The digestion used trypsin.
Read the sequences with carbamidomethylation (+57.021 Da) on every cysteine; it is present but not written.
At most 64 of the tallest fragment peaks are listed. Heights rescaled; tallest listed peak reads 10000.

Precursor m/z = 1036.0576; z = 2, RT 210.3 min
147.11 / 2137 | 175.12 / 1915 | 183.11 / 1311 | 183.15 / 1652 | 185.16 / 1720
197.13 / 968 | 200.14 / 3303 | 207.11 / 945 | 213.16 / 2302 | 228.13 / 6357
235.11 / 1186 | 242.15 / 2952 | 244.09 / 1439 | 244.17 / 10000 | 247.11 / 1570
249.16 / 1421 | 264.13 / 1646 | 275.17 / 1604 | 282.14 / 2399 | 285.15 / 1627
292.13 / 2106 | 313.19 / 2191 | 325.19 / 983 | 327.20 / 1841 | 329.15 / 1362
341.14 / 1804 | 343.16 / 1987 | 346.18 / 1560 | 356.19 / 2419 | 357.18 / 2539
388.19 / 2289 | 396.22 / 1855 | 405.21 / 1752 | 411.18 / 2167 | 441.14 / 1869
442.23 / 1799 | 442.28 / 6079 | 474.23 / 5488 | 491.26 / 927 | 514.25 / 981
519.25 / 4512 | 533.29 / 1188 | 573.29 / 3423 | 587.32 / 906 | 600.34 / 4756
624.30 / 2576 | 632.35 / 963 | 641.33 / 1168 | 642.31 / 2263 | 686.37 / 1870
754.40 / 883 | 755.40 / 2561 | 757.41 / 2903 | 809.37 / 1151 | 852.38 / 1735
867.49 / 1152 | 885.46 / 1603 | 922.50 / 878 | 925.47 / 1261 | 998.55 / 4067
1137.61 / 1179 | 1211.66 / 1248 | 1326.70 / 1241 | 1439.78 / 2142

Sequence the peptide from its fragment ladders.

The uncharged mass of the precursor at m/z 1036.0576 (2+) is 2070.101 Da.

y series read C-terminus first; origin at water plus a proton (19.018):
y2 244.17: +225.15 = a gap (could be K + P, in either order)
y4 474.23: +230.06 = perhaps D + D
y5 573.29: +99.06 = V
y6 686.37: +113.08 = L/I
y7 757.41: +71.04 = A
y8 885.46: +128.05 = Q
y9 998.55: +113.09 = L/I
y11 1211.66: +213.11 = a gap (could be G + R, or N + V, in either order)
y12 1326.70: +115.04 = D
y13 1439.78: +113.08 = L/I
Step from the final y ion to the whole peptide (MH+): 631.33 = a gap of unknown composition

b series, reading in from the N-terminus, initial value a proton (1.007):
b(n) 228.13: +227.12 = a gap (could be A + R, or L/I + N, or Q + V, in either order)
b(n) 356.19: +128.06 = Q
b(n) 519.25: +163.06 = Y
b(n) 632.35: +113.10 = L/I

These steps get as far as [227.12 Da]QYLLD[213.11 Da]LQALV[230.06 Da][225.15 Da], leaving the gaps open. Any L could be I.

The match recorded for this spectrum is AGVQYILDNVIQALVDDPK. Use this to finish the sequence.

- AGV: calculated 227.127, observed 227.12
- NV: calculated 213.111, observed 213.11
- DD: calculated 230.054, observed 230.06
- PK: calculated 225.148, observed 225.15
Whole peptide: calculated 2070.100 Da, measured 2070.101.

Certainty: confident, 99%
Marked peaks: a3+ (200.14); b3+ (228.13); y2+ (244.17); GVQ internal (285.15); IQA internal (313.19); NVI internal (327.20); DNV internal (329.15); LDN internal (343.16); b4+ (356.19); QYI internal (405.21); LDNV internal (442.23); y4+ (474.23); y9-NH3++ (491.26); b5+ (519.25); y5+ (573.29); b6+ (632.35); y6+ (686.37); y7+ (757.41); y8+ (885.46); y16++ (922.50); y9+ (998.55); y11+ (1211.66); y12+ (1326.70); y13+ (1439.78)